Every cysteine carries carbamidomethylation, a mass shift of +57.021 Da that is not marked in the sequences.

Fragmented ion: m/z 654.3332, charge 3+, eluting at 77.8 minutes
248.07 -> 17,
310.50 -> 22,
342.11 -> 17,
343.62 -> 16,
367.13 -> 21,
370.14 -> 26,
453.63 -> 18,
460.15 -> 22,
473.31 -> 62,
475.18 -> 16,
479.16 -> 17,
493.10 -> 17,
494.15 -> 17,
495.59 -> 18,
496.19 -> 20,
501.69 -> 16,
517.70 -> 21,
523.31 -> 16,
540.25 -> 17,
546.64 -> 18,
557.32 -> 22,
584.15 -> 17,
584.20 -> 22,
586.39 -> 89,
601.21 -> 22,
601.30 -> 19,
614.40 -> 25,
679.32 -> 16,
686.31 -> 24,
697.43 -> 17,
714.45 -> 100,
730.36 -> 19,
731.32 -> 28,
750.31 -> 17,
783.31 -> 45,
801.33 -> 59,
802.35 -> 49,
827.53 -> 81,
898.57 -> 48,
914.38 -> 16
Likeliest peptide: SLENNQDMMAIQIVNLK
Match confidence: 90%
Molecular formula: C82H141N23O28S2 | Monoisotopic mass: 1959.9758 Da | Measured neutral mass: 1959.978 Da | Order not fixed by the main ion series: S1-Q6, V14-K17
Annotation: 473.31 is y4 | 586.39 is y5 | 686.31 is b6 | 697.43 is y6-NH3 | 714.45 is y6 | 801.33 is b7 | 827.53 is y7 | 898.57 is y8

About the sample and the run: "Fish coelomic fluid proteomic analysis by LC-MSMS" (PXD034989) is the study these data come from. Proteolysis: trypsin. Recorded on timsTOF Pro.